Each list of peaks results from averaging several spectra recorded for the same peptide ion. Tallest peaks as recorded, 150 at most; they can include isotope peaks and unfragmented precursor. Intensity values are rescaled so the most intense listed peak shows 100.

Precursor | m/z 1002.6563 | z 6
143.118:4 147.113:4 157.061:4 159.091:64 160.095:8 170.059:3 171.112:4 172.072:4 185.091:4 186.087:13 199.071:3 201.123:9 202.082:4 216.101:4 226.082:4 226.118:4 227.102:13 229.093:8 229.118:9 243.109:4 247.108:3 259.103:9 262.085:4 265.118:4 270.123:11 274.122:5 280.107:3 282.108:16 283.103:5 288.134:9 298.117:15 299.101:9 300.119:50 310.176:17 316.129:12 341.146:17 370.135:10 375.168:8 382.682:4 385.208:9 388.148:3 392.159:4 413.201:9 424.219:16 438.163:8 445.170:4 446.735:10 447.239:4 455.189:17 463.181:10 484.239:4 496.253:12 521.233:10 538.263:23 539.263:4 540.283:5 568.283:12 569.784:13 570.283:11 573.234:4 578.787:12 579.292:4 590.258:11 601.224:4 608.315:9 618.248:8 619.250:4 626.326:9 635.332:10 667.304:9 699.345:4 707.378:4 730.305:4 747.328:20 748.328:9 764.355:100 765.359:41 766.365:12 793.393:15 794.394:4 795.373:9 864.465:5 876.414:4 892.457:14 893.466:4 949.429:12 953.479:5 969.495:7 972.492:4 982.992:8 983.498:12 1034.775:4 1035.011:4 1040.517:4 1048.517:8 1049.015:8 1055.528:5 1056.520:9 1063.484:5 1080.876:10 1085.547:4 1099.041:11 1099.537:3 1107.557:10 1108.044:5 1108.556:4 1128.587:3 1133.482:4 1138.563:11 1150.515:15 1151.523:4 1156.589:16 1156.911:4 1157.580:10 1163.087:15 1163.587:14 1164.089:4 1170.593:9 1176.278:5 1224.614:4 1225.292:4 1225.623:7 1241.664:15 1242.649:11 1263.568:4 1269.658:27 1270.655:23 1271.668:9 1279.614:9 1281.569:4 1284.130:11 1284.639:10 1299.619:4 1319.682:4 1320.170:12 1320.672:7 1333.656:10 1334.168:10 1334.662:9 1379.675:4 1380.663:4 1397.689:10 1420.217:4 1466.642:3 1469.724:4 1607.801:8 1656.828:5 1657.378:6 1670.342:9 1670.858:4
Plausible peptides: {"GQPREPQVYTLPPSREEMTKNQVSLTC(+57.02)LVKGFYPSDIAVEWESNGQPENNYK": "90%"}
PTMs: carbamidomethylation on C27
Order not shown by the fragments: G1-Q2, P3-E5, P6-Q7, P12-E17, N21-Q22, S24-L28, K30-F32, Y33-E42, G45-Q46
Peak identities:
| m/z | ion |
|---|---|
| 143.118 | internal AV-CO |
| 147.113 | y1 |
| 159.091 | imm. W |
| 160.095 | imm. W iso1 |
| 171.112 | internal AV |
| 172.072 | internal NG |
| 185.091 | internal PS |
| 186.087 | b2 |
| 201.123 | internal SL |
| 202.082 | internal SN |
| 226.118 | internal QP |
| 227.102 | internal EP |
| 229.093 | internal NN |
| 229.118 | internal DI |
| 243.109 | internal NQ |
| 247.108 | internal YT-H2O |
| 259.103 | internal SNG |
| 262.085 | internal TC(+57.02) |
| 265.118 | internal YT |
| 274.122 | internal C(+57.02)L |
| 282.108 | internal PSD-H2O |
| 288.134 | internal EW-CO |
| 298.117 | internal EW-H2O |
| 300.119 | internal PSD |
| 310.176 | y2 |
| 316.129 | internal EW |
| 341.146 | internal PEN |
| 375.168 | internal LTC(+57.02) |
| 382.682 | y6 2+ |
| 388.148 | internal ESNG |
| 392.159 | internal NNY |
| 413.201 | internal PSDI |
| 424.219 | y3 |
| 445.170 | internal EWE |
| 446.735 | b8 2+ |
| 447.239 | b8 2+ iso1 |
| 455.189 | internal PENN |
| 463.181 | internal YPSD |
| 484.239 | internal PSDIA |
| 496.253 | internal KGFY |
| 521.233 | y4-NH3 |
| 538.263 | y4 |
| 539.263 | y4 iso1 |
| 540.283 | a5 |
| 568.283 | b5 |
| 569.784 | b10-H2O 2+ |
| 570.283 | b10-H2O 2+ iso1 |
| 578.787 | b10 2+ |
| 579.292 | b10 2+ iso1 |
| 608.315 | internal PREPQ |
| 618.248 | internal PENNY |
| 619.250 | internal PENNY iso1 |
| 626.326 | b11-H2O 2+ |
| 635.332 | b11 2+ |
| 667.304 | y5 |
| 699.345 | b18 3+ |
| 707.378 | internal PREPQV |
| 747.328 | y6-NH3 |
| 748.328 | y6-NH3 iso1 |
| 764.355 | y6 |
| 765.359 | y6 iso1 |
| 766.365 | y6 iso2 |
| 793.393 | b7 |
| 794.394 | b7 iso1 |
| 864.465 | a8 |
| 892.457 | b8 |
| 893.466 | b8 iso1 |
| 949.429 | y8 |
| 982.992 | b17 2+ |
| 983.498 | b17 2+ iso1 |
| 1048.517 | b18 2+ |
| 1049.015 | b18 2+ iso1 |
| 1055.528 | b9 |
| 1063.484 | y9 |
| 1080.876 | b28 3+ |
| 1099.041 | b19 2+ |
| 1099.537 | b19 2+ iso1 |
| 1133.482 | y10-NH3 |
| 1138.563 | b10-H2O |
| 1150.515 | y10 |
| 1151.523 | y10 iso1 |
| 1163.087 | b20 2+ |
| 1163.587 | b20 2+ iso1 |
| 1164.089 | b20 2+ iso2 |
| 1224.614 | b32 3+ |
| 1241.664 | a11 |
| 1242.649 | a11 iso1 |
| 1263.568 | y22-H2O 2+ |
| 1269.658 | b11 |
| 1270.655 | b11 iso1 |
| 1271.668 | b11 iso2 |
| 1284.130 | b22 2+ |
| 1284.639 | b22 2+ iso1 |
| 1333.656 | b23 2+ |
| 1334.168 | b23 2+ iso1 |
| 1334.662 | b23 2+ iso2 |
| 1670.342 | b29 2+ |
| 1670.858 | b29 2+ iso1 |

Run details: Precursor fragmentation: HCD.